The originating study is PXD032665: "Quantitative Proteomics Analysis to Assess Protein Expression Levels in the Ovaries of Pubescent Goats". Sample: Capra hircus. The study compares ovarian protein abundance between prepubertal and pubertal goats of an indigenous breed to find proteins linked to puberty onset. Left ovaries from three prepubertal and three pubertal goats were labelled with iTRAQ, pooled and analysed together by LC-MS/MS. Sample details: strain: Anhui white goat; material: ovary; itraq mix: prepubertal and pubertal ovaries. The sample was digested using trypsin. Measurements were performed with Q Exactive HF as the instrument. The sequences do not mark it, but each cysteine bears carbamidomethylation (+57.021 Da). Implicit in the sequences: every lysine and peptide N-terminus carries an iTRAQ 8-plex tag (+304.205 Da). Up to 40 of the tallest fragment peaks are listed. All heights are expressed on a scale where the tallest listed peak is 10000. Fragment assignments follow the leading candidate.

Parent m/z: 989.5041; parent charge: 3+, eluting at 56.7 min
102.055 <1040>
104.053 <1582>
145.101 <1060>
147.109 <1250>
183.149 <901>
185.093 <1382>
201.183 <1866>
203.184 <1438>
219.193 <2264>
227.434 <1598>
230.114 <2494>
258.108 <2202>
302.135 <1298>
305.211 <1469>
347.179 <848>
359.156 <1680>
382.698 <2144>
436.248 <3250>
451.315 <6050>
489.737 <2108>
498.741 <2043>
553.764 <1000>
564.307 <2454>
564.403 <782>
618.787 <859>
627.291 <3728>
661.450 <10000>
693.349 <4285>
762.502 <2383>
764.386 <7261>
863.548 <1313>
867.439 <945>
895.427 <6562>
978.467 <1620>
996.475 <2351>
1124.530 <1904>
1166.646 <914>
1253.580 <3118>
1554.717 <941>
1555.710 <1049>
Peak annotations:
* 451.315 = y1 +K
* 564.403 = y2 +I
* 661.450 = y3 +P
* 762.502 = y4 +T
* 863.548 = y5 +T
* 1166.646 = y8 +SDT
* 436.248 = b1 +M
* 564.307 = b2 +Q
* 693.349 = b3 +E
* 764.386 = b4 +A
* 895.427 = b5 +M
* 996.475 = b6 +T
* 1124.530 = b7 +Q
* 1253.580 = b8 +E
* 978.467 = b6-H2O
* 230.114 = int(TQ)
* 258.108 = int(QE)
* 302.135 = int(VSD)
* 359.156 = int(TQE)
* 102.055 = E immonium
* 104.053 = M immonium
* 305.211 = whole tag
Candidates:
- MQEAMTQEVSDVFSDTTTPIK (high)
Modifications: only the fixed ones
Molecular formula: C113[13C]14H208N30[15N]2O44S2
Calculated mass: 2965.4874 Da
Bond coverage: 14 of 20
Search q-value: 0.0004
Precursor neutral mass: 2965.490 Da
Order not fixed by the main ion series: V9-F13, S14-T16